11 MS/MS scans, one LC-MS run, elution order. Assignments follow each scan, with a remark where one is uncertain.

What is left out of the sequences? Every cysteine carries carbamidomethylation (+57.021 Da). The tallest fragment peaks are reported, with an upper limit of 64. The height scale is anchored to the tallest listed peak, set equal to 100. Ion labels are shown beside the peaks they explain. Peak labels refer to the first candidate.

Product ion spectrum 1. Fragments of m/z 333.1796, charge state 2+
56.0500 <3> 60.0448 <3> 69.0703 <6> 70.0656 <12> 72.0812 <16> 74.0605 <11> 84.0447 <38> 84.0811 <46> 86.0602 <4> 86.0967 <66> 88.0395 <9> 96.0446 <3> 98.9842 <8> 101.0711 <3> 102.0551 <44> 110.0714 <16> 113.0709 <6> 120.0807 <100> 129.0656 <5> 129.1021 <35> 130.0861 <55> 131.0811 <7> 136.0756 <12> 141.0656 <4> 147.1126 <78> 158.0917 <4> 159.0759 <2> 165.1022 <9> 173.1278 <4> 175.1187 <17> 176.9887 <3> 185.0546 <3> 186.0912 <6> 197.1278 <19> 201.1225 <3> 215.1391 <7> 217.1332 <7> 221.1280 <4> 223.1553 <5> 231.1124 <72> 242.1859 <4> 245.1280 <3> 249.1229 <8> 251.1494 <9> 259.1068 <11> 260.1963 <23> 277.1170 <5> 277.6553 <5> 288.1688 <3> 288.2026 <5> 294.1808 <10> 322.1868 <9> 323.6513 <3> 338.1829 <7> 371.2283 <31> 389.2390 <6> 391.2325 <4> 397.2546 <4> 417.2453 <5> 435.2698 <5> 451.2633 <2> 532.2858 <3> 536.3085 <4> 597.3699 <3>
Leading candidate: unknown

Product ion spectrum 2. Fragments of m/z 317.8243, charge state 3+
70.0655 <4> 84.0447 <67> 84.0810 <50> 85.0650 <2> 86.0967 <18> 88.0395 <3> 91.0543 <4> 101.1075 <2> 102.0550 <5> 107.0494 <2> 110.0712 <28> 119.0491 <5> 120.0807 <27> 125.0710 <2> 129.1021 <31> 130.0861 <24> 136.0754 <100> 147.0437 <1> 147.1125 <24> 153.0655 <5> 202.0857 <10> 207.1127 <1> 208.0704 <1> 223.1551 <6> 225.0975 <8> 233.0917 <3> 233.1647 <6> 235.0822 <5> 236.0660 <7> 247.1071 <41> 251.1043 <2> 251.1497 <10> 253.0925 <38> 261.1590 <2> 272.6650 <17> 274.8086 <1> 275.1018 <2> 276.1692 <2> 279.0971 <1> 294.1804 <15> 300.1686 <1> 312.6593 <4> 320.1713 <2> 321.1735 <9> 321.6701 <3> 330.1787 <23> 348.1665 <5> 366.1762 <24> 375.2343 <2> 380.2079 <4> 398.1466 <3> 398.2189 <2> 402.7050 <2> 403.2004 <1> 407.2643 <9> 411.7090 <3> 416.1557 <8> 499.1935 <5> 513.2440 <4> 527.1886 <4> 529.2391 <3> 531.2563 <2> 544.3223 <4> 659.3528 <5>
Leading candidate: unassigned

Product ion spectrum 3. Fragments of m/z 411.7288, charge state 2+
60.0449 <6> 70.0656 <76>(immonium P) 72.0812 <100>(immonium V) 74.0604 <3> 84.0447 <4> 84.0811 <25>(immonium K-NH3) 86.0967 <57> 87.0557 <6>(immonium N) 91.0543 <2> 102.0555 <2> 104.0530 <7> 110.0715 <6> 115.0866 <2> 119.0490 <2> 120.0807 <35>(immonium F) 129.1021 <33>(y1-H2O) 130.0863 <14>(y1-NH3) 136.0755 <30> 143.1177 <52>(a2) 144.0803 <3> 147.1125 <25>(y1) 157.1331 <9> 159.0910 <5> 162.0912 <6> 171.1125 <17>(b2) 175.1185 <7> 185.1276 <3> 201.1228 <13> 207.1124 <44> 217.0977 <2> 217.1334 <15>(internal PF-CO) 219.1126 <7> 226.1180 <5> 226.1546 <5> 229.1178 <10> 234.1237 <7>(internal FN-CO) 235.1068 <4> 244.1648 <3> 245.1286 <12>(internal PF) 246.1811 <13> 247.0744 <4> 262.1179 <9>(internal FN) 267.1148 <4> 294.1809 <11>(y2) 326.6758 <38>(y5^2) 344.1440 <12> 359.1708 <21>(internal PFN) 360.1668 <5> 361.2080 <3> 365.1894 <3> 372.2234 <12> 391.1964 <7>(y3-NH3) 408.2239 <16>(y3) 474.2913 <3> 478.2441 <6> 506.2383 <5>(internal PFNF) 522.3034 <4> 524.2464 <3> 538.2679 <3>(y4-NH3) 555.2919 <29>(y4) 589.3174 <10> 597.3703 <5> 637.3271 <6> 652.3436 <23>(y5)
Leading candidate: VAPFNFK - fairly high, 90%

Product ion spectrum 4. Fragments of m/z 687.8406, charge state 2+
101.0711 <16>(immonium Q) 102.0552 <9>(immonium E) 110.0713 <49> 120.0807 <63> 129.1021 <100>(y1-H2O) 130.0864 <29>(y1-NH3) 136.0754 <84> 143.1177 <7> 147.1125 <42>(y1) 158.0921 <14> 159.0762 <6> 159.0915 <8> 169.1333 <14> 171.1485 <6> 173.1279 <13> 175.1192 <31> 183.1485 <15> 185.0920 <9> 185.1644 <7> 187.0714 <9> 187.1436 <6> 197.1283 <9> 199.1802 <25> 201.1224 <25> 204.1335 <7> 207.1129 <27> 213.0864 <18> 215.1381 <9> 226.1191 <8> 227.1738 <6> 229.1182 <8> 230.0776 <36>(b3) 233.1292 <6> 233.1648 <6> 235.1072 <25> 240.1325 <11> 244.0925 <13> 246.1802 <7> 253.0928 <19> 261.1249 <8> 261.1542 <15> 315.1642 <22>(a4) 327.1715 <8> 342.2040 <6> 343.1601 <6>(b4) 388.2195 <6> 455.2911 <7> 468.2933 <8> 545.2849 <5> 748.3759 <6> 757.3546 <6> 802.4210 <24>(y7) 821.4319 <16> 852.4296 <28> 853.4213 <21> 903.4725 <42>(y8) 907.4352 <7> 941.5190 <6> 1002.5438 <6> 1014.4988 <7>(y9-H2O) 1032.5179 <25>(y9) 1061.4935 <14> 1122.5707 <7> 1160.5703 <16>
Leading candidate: GGDIETDGEQLLK - fairly high, 90%

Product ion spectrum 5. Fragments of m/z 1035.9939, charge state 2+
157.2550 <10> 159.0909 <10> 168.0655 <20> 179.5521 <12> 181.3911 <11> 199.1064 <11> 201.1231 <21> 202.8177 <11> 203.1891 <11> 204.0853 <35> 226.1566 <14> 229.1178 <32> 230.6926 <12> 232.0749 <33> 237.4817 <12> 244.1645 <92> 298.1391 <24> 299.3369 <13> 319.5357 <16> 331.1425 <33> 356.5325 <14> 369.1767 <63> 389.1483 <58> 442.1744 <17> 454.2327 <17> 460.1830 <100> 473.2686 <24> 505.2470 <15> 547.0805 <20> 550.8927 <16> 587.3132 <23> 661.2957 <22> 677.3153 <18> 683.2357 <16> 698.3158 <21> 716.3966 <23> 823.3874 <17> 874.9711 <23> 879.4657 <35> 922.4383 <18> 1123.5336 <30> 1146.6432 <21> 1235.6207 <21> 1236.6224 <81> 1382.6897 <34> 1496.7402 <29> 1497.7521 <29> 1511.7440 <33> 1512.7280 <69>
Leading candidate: unidentified

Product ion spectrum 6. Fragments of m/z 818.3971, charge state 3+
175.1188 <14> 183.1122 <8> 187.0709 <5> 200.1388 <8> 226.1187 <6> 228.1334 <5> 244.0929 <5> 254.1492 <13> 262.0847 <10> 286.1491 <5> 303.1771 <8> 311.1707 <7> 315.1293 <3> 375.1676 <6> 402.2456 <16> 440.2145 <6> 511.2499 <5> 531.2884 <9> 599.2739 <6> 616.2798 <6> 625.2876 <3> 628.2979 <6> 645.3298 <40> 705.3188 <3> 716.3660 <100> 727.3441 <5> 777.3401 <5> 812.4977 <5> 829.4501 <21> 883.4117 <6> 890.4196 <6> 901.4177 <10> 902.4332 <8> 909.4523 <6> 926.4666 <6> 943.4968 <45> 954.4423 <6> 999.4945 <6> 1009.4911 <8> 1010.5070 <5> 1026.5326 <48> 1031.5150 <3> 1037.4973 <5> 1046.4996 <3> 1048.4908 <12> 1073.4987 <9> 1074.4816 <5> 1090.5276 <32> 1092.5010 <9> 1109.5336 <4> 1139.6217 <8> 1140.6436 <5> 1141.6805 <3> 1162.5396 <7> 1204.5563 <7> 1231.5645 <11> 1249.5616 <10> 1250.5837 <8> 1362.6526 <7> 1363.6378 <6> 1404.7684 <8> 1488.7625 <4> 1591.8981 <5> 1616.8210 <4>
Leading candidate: none found
Part of the spectrum fits: GTLGEADKEFNSIM[Oxidation]NLANEVQR, 3+, precursor 818.07. Ions: y1 175.1188, y2 303.1771, y3 402.2456, y4 531.2884, y5 645.3298, y6 716.3660, y7 829.4501, y8 943.4968, b10 1048.4908, y9 1090.5276, b11 1162.5396, b12 1249.5616, b13 1362.6526

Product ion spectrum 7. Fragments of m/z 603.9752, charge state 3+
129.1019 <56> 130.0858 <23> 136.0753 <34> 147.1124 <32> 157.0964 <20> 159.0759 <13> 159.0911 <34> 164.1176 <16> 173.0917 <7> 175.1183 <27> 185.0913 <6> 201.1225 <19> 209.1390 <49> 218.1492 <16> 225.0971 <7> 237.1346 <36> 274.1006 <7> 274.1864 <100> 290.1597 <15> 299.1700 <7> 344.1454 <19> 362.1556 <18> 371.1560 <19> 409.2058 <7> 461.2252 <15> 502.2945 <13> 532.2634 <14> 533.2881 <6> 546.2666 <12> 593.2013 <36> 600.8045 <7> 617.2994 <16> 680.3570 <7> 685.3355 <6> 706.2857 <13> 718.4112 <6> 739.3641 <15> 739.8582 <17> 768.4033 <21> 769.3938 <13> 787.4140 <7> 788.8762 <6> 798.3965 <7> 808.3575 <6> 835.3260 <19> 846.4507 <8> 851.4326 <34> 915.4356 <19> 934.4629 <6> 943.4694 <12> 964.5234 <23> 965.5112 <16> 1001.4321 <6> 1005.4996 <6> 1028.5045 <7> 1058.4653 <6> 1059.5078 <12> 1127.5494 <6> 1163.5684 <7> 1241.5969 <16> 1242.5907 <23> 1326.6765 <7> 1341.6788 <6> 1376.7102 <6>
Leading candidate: no peptide assigned

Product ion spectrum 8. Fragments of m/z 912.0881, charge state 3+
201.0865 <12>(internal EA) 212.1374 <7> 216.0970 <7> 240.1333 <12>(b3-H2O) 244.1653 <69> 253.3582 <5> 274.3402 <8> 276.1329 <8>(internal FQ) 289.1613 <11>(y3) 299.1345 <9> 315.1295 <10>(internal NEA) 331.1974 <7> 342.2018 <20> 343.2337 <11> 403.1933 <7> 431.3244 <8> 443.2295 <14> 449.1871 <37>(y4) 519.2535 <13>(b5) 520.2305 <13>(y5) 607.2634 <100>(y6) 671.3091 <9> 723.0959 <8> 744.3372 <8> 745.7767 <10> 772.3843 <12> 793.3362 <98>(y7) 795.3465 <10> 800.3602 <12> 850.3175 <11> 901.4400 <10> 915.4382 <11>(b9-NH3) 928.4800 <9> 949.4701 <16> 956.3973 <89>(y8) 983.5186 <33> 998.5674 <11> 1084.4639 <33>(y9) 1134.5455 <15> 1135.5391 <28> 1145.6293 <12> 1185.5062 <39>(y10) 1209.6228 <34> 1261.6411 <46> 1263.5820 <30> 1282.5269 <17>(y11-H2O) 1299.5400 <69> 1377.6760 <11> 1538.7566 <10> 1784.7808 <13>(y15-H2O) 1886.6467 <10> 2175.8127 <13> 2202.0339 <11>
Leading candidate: GTVNFVNEAFQNIDTQYWSACGGR - fairly high, 90%

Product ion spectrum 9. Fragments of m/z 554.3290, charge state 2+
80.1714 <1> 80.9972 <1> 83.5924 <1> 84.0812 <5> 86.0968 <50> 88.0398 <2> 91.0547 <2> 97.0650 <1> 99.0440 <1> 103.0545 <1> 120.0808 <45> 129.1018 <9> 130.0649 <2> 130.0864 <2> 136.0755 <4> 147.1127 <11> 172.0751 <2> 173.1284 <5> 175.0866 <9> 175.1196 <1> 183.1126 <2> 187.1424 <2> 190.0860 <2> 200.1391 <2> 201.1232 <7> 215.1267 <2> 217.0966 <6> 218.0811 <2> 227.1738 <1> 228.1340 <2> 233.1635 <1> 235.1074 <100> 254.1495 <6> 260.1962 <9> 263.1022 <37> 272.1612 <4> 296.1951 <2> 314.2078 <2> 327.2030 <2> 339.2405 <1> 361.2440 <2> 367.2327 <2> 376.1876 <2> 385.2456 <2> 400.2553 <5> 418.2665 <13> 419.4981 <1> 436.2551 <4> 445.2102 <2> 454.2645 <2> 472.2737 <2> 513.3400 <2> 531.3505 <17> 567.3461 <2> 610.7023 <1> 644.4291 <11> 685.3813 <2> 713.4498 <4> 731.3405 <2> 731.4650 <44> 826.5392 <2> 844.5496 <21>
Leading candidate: unidentified

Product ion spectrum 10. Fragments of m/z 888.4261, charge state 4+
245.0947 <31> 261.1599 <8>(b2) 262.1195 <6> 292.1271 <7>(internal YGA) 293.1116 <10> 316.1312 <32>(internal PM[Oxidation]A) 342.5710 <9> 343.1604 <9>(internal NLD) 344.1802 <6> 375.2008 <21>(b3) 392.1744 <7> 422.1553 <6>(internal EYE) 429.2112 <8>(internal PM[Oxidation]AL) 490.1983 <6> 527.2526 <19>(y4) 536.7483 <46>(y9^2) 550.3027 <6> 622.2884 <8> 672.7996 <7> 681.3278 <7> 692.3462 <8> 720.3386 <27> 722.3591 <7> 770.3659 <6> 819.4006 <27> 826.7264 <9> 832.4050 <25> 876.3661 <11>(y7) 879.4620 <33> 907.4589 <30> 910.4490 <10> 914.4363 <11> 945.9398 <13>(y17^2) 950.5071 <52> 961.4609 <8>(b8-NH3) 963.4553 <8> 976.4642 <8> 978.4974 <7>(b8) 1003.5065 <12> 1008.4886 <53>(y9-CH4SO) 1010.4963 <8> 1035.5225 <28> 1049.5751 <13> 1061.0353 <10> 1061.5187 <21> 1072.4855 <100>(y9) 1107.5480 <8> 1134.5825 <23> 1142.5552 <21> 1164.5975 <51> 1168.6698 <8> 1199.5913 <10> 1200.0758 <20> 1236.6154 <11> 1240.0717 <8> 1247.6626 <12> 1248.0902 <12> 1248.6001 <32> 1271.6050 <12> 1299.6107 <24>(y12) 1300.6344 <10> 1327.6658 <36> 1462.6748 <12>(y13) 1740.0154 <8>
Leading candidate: LFNLDVFEYELYNPM[Oxidation]ALYGAVPVM[Oxidation]MAHNEK - low, 45% or LFNLDVFEYELYNPM[Oxidation]ALYGAVPVMM[Oxidation]AHNEK - low, 45%
The peaks do not settle the modification site.
Further peaks fit a co-eluting peptide: AVPNYDSVEEGEKLVQTALENFGR, 3+, precursor 889.11. Ions: y5 622.2884, y8 907.4589, y9 1035.5225, y10 1134.5825, y11 1247.6626

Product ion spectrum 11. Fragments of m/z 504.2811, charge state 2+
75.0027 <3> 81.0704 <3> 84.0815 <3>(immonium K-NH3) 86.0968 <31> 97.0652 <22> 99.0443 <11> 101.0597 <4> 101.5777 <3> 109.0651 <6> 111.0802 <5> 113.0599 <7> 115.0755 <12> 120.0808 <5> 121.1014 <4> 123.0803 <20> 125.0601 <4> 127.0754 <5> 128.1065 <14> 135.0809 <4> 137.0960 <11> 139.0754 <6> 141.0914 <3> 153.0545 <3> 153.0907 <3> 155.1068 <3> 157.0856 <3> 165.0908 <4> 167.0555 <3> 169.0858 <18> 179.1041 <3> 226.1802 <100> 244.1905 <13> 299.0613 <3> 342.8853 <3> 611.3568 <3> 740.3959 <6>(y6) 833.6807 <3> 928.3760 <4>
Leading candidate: VPASKYQSK - low, 50%

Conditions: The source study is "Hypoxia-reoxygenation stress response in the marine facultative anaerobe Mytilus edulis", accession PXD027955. This one is from Mytilus edulis. Experimental condition: material: digestive gland mitochondria; extract: phosphoprotein enrichment; treatment: hypoxia-reoxygenation (10 min anoxia, 15 min reoxygenation). Cleavage enzyme: trypsin. Mass spectrometer: Q Exactive.